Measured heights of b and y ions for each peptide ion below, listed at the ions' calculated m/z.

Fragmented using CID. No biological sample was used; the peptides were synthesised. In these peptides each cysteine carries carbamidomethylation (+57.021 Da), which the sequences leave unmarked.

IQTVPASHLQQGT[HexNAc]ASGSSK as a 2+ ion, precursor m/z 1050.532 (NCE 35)
321.177,1 "y3"
343.198,14 "b3"
378.198,8 "y4"
442.266,15 "b4"
465.230,18 "y5"
536.267,14 "y6"
539.319,1 "b5"
610.356,2 "b6"
697.388,2 "b7"
818.420,2 "b14++"
829.903,39 "y15++"
834.447,15 "b8"
840.395,3 "y7"
861.936,2 "b15++"
879.437,10 "y16++"
897.416,20 "y8"
929.961,16 "y17++"
933.963,6 "b17++"
947.531,25 "b9"
993.990,2 "y18++"
1025.475,14 "y9"
1075.589,25 "b10"
1153.533,14 "y10"
1203.648,34 "b11"
1260.670,10 "b12"
1266.617,14 "y11"
1403.676,15 "y12"
1490.708,15 "y13"
1561.745,2 "y14"
1564.797,3 "b13"
1635.834,7 "b14"
1658.798,100 "y15"
1722.866,3 "b15"
1757.866,1 "y16"
1858.914,3 "y17"
1866.919,2 "b17"

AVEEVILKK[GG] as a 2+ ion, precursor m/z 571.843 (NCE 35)
171.113,6 "b2"
261.156,36 "y1"
300.155,9 "b3"
357.747,7 "y5++"
389.251,62 "y2"
429.198,28 "b4"
441.768,1 "b8++"
486.790,28 "y7++"
502.335,72 "y3"
528.266,55 "b5"
536.324,6 "y8++"
615.419,100 "y4"
641.350,50 "b6"
714.487,39 "y5"
754.435,49 "b7"
843.530,29 "y6"
882.529,11 "b8"
972.572,25 "y7"

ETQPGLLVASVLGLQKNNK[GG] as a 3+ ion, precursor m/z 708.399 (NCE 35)
607.846,4 "y10++"
626.314,4 "b6"
643.365,2 "y11++"
692.899,6 "y12++"
749.441,11 "y13++"
805.983,2 "y14++"
834.494,3 "y15++"
874.999,2 "b17++"
883.020,100 "y16++"
947.049,2 "y17++"

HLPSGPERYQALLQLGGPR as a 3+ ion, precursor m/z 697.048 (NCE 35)
251.150,7 "b2"
675.352,4 "b12++"
686.396,2 "y12++"
871.471,2 "y16++"
919.997,100 "y17++"
976.539,2 "y18++"

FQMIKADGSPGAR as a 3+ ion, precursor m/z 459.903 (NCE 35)
175.119,2 "y1"
200.619,9 "y4++"
246.156,1 "y2"
276.134,28 "b2"
303.178,3 "y3"
400.230,20 "y4"
407.175,6 "b3"
417.713,4 "b7++"
429.725,9 "y9++"
446.223,1 "b8++"
486.267,20 "y10++"
489.739,2 "b9++"
520.259,4 "b4"
544.284,6 "y6"
551.787,100 "y11++"
615.817,7 "y12++"
659.311,3 "y7"
730.348,4 "y8"
978.471,2 "b9"

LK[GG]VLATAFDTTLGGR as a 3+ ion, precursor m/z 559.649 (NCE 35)
175.119,2 "y1"
232.140,10 "y2"
284.694,1 "b4++"
289.162,74 "y3"
302.674,4 "y6++"
356.229,3 "b2"
370.737,5 "b6++"
402.246,40 "y4"
406.255,16 "b7++"
433.722,13 "y8++"
455.298,3 "b3"
469.241,5 "y9++"
479.790,30 "b8++"
503.294,21 "y5"
519.764,2 "y10++"
537.303,34 "b9++"
568.382,3 "b4"
587.827,23 "b10++"
604.341,16 "y6"
611.825,2 "y12++"
638.351,44 "b11++"
639.419,10 "b5"
661.359,1 "y13++"
694.893,100 "b12++"
719.368,21 "y7"
723.404,33 "b13++"
740.466,8 "b6"
751.914,5 "b14++"
811.504,38 "b7"
866.437,9 "y8"
958.572,3 "b8"
1073.599,1 "b9"

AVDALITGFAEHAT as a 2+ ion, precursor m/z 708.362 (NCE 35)
286.140,5 "b3"
328.162,14 "y3"
357.177,9 "b4"
457.204,14 "y4"
470.261,34 "b5"
528.241,46 "y5"
530.277,1 "y10++"
565.796,3 "y11++"
583.345,49 "b6"
613.314,39 "b12++"
623.309,5 "y12++"
648.833,40 "b13++"
672.843,4 "y13++"
675.310,30 "y6"
684.393,61 "b7"
732.331,95 "y7"
741.414,15 "b8"
833.379,100 "y8"
888.483,41 "b9"
946.463,61 "y9"
959.520,17 "b10"
1059.547,14 "y10"
1088.562,21 "b11"
1130.584,4 "y11"
1225.621,11 "b12"
1245.611,5 "y12"
1296.658,2 "b13"